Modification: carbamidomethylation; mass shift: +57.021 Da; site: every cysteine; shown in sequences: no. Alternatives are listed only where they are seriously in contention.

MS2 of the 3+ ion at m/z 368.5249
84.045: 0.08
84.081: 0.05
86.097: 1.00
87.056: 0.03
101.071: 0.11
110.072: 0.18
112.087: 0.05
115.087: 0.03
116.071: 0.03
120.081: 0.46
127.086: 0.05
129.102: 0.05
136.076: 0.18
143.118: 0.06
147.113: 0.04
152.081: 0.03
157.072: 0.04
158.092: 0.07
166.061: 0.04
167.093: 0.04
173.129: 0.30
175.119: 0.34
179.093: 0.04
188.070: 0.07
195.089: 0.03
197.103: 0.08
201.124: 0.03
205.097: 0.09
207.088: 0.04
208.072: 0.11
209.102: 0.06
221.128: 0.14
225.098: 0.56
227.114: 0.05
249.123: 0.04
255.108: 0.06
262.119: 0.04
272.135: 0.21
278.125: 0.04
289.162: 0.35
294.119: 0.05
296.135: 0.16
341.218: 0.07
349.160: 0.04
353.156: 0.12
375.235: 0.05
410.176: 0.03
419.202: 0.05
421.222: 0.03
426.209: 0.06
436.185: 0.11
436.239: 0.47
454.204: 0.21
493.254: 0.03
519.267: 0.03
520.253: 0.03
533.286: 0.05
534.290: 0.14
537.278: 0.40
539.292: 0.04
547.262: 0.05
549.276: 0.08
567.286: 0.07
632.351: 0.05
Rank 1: SHAGTLTFNR
Match confidence: 0.99
Elemental formula: C47H74N16O15
Error: +0.8 ppm
Explained intensity: 65%
Neutral mass: 1102.553 Da
Peak assignments: 86.097: immonium L/I | 225.098: b2 | 120.081: immonium F | 537.278: y4 | 289.162: y2 | 175.119: y1 | 272.135: y2-NH3 | 454.204: b5 | 110.072: immonium H | 296.135: b3 | 221.128: internal TF-CO | 353.156: b4 | 197.103: a2 | 549.276: b6-H2O | 567.286: b6 | 158.092: y1-NH3 | 209.102: internal HA | 426.209: a5 | 112.087: immonium R-NH3 | 419.202: y3-NH3 | 632.351: y5-H2O | 539.292: a6 | 262.119: internal FN | 207.088: b2-H2O | 278.125: b3-H2O | 249.123: internal TF | 520.253: y4-NH3 | 519.267: y4-H2O | 87.056: immonium N

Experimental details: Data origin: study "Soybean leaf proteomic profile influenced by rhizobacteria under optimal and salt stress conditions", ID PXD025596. Taxonomy: Glycine max. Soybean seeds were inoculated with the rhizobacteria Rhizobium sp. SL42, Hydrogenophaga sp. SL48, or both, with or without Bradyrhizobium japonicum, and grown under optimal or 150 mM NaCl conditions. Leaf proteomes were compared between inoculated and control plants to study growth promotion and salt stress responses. The protease used was trypsin. For these measurements the instrument was Q Exactive HF.